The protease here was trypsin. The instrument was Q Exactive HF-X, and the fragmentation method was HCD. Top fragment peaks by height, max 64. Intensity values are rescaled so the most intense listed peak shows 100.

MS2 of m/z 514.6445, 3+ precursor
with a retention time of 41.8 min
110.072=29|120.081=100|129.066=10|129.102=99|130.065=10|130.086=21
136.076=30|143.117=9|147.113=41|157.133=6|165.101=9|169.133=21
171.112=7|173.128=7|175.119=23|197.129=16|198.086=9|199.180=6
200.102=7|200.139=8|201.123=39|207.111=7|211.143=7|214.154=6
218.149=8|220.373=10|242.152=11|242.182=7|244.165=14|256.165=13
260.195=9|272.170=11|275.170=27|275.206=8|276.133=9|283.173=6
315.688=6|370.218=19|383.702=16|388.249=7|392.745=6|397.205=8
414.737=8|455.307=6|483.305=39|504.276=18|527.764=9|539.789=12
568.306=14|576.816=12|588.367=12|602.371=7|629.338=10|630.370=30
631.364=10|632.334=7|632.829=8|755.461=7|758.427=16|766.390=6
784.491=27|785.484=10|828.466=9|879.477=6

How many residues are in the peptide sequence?
Residues: 13.

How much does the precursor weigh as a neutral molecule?
1540.912 Da; that is (m/z − 1.00728) times 3.

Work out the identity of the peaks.
120.081 (F immonium) | 129.102 (y_1-H2O) | 147.113 (y_1) | 483.305 (b_4) | 630.370 (b_5) | 784.491 (y_7) | 130.086 (y_1-NH3) | 370.218 (b_3) | 758.427 (b_6) | 588.367 (y_5) | 242.152 (b_4++) | 397.205 (internal-PVAE) | 275.206 (y_2) | 602.371 (a_5) | 455.307 (a_4) | 392.745 (y_7++) | 315.688 (b_5++)

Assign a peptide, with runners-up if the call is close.
RNVIFQPVAELKK (99%)

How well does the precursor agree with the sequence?
Referenced to the computed m/z of 514.6436, the error is +1.8 ppm.